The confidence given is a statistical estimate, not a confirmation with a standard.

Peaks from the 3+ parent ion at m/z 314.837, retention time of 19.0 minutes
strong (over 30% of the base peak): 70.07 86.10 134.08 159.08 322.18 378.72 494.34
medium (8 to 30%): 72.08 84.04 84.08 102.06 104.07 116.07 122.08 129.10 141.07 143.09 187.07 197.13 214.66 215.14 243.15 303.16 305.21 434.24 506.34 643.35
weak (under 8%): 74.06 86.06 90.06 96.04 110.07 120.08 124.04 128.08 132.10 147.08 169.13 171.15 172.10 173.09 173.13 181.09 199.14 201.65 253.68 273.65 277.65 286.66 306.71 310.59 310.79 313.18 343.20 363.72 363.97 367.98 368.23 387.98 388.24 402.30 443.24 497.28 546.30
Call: GELPRKDGA
ID confidence: 0.99
PTMs: none; Calculated monoisotopic mass: 941.4930 Da; Share of listed intensity explained: 44%; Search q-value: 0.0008; Measured neutral mass: 941.489 Da; Stretches of unproven order: R5-D7
Assignments:
70.07	Imm-P
84.04	Imm-E-H2O
84.08	Imm-K-NH3
86.10	Imm-L/I
90.06	y1
102.06	Imm-E
147.08	y2
159.08	a2
187.07	b2
273.65	y5 2+
313.18	y6-H2O 2+
322.18	y6 2+
378.72	y7 2+
434.24	y8-H2O 2+
443.24	y8 2+
497.28	int. PRKD
546.30	y5
643.35	y6

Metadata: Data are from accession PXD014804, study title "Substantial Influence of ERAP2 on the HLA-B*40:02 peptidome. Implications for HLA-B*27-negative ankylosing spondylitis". The sample material stems from Homo sapiens. Conditions of this sample: strain: HMy2.C1R transfected with HLA-B*40:02; material: B lymphoblastoid cells; extract: HLA class I-bound peptides (W6/32 immunoaffinity, acid elution). Enzyme: none (no digestion step). Spectra were recorded on Q Exactive using HCD fragmentation.